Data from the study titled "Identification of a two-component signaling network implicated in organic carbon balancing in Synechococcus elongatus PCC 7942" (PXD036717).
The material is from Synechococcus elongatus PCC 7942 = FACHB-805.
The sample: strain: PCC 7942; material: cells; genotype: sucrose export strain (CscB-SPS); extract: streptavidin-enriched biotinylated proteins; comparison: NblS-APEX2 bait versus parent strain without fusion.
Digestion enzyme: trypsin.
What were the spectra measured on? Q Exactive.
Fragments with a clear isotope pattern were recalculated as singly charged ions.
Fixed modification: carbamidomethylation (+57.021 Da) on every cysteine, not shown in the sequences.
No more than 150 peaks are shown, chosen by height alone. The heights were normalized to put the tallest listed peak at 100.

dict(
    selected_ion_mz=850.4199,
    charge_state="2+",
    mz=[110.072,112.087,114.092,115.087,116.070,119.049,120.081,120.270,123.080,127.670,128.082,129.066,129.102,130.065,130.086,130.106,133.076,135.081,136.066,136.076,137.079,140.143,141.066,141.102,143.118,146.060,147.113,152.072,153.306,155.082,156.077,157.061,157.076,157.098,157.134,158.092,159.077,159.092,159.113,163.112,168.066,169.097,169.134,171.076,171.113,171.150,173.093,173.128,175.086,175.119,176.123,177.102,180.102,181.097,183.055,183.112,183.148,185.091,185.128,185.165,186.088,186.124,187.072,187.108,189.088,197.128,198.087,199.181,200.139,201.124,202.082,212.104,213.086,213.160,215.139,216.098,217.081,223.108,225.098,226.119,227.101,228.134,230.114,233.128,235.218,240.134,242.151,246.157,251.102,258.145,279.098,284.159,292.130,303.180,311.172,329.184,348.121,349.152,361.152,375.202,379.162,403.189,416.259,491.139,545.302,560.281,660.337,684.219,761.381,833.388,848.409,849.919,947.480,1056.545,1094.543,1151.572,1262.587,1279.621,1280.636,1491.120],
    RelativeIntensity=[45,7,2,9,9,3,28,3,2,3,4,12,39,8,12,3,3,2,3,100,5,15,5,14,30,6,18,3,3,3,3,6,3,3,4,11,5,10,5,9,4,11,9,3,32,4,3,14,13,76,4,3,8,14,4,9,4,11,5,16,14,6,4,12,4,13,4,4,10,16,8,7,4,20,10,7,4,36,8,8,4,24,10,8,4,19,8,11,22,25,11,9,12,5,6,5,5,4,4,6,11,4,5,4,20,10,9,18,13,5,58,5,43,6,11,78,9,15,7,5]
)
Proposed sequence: AVSYQGFVSTDELQR - confident, 99%
Formula: C74H114N20O26
Precursor mass error: +2.3 ppm
Intensity explained: 53%
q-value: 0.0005
Order not shown by the fragments: A1-V2
Peak annotations: imm. Y (136.076), y10 (1151.572), y1 (175.119), y7 (848.409), y8 (947.480), internal-SY-CO (223.108), b2 (171.113), a2 (143.118), imm. F (120.081), b3 (258.145), internal-SY (251.102), y4 (545.302), b3-H2O (240.134), y11 (1279.621), internal-QG (186.088), y6 (761.381), internal-VS (187.108), internal-YQ (292.130), y9 (1094.543), internal-SYQ (379.162), y1-NH3 (158.092), internal-VS-H2O (169.097), y5 (660.337), y11-NH3 (1262.587), internal-LQ (242.151), y11 isotope (1280.636), imm. R-NH3 (112.087), internal-VS-CO (159.113), imm. Y isotope (137.079), y3 (416.259), y2 (303.180), internal-SYQ-H2O (361.152), internal-YQG (349.152), internal-ST (189.088), internal-TD (217.081), y1 isotope (176.123), internal-ST-H2O (171.076)